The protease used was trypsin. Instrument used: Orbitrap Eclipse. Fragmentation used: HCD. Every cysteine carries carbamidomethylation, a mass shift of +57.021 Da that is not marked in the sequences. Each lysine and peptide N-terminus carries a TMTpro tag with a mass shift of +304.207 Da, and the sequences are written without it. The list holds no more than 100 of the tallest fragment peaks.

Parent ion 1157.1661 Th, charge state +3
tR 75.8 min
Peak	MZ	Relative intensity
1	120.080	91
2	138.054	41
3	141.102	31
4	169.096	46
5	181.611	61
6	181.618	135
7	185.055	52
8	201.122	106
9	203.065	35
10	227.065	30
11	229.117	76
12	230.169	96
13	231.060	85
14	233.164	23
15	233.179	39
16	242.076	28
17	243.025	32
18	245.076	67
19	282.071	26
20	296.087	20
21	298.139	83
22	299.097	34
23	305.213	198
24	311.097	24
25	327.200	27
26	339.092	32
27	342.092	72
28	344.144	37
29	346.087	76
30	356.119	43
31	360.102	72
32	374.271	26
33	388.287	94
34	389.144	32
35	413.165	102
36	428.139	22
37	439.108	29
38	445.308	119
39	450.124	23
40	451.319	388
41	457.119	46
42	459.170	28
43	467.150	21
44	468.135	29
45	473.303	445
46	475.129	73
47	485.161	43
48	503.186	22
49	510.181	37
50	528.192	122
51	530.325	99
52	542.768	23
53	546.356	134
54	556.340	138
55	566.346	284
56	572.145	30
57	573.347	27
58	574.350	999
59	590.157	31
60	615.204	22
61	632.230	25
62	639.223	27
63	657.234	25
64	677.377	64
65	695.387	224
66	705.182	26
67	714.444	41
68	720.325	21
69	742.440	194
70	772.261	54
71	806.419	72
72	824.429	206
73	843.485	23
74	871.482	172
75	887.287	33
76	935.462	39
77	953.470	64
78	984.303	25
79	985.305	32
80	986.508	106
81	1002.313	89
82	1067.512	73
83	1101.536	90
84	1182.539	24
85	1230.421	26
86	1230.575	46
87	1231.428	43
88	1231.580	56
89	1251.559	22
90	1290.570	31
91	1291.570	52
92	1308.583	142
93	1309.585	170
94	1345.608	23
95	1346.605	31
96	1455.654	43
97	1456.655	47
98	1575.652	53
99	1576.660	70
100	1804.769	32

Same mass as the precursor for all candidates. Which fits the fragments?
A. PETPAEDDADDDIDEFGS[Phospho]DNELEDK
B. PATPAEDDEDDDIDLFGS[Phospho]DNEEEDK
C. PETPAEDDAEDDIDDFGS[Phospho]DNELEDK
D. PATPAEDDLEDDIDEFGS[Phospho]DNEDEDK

B, namely PATPAEDDEDDDIDLFGS[Phospho]DNEEEDK. In terms of matched b and y ions, the counts are 6 for A, 16 for B, 4 for C and 9 for D.

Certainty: 0.99
Explained peaks: 451.319 y1+ +K; 566.346 y2+ +D; 695.387 y3+ +E; 824.429 y4+ +E; 953.470 y5+ +E; 1067.512 y6+ +N; 1182.539 y7+ +D; 473.303 b2+ +PA; 574.350 b3+ +T; 742.440 b5+ +PA; 871.482 b6+ +E; 986.508 b7+ +D; 1101.536 b8+ +D; 1230.575 b9+ +E; 1345.608 b10+ +D; 1575.652 b12+ +DD; 677.377 y3-H2O+; 806.419 y4-H2O+; 935.462 y5-H2O+; 1251.559 y8-H3PO4+; 1308.583 y9-H3PO4+; 1455.654 y10-H3PO4+; 556.340 b3-H2O+; 374.271 a1+; 445.308 a2+; 546.356 a3+; 714.444 a5+; 843.485 a6+; 141.102 int(PA-CO); 169.096 int(PA); 201.122 int(DI-CO); 203.065 int(DD-CO); 227.065 int(ED-H2O); 229.117 int(DI); 231.060 int(DD); 245.076 int(ED); 298.139 int(PAE); 342.092 int(EDD-H2O); 344.144 int(DDI); 346.087 int(DDD); 360.102 int(EDD); 413.165 int(PAED); 459.170 int(DDDI); 475.129 int(DDED); 528.192 int(PAEDD); 657.234 int(PAEDDE); 120.080 Imm-F; 305.213 cleaved tag; 1231.580 b9+ isotope; 1309.585 y9-H3PO4+ isotope; 1346.605 b10+ isotope; 1456.655 y10-H3PO4+ isotope; 1576.660 b12+ isotope